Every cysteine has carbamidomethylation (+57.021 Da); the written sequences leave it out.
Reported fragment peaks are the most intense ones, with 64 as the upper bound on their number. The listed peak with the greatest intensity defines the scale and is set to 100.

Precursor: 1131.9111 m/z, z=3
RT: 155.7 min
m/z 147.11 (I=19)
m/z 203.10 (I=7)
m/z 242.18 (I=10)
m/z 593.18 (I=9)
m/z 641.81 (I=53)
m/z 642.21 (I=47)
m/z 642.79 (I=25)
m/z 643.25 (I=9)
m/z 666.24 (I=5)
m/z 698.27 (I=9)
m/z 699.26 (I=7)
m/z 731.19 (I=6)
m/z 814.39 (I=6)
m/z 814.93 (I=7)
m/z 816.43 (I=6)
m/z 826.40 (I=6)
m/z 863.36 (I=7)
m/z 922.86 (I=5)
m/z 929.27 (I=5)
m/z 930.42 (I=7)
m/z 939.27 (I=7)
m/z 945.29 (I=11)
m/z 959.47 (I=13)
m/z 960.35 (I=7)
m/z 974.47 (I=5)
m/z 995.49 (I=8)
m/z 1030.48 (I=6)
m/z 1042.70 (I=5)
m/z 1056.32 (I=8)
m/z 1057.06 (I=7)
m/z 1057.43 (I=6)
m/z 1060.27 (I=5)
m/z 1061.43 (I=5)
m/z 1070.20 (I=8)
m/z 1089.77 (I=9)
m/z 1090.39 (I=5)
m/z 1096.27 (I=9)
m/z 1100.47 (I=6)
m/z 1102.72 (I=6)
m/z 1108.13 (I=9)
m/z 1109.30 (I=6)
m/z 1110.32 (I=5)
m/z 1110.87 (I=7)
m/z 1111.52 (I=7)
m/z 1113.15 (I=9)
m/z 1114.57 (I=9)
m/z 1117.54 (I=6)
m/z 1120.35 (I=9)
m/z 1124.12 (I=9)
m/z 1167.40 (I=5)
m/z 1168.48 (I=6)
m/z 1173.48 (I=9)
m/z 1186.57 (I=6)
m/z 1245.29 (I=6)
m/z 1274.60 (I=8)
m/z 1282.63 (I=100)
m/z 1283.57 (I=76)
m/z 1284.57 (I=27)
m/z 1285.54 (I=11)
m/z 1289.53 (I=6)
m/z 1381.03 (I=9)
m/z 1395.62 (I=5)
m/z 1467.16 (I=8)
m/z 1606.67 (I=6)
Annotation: {"959.47": "y8", "593.18": "y10^2", "1282.63": "y11", "641.81": "y11^2", "1395.62": "y12", "698.27": "y12^2", "1110.87": "y19^2", "731.19": "b6", "945.29": "b8", "1060.27": "b9", "1173.48": "b10", "1274.60": "b22^2", "1168.48": "y10-NH3", "1096.27": "b19-H2O^2", "960.35": "y8 M+1", "1283.57": "y11 M+1"}
Shortlist:
1. LM(+15.99)ENLNTLDLQNNDLLQIPPELGNCVQLR [probable, 90%]
Monoisotopic mass: 3392.7068 Da | Matched intensity: 44% | Bonds covered: 9 of 28 | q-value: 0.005 | Organism: Mus musculus | Order taken from the database: L1-N6, T7-L8, Q11-Q17, P20-E21, G23-R29

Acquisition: The biological source of the sample is Mus musculus. Proteolytic enzyme: trypsin. Spectra were acquired by HCD fragmentation; the instrument was Orbitrap Fusion Lumos. The fragment scans are low resolution (about ±0.5 m/z).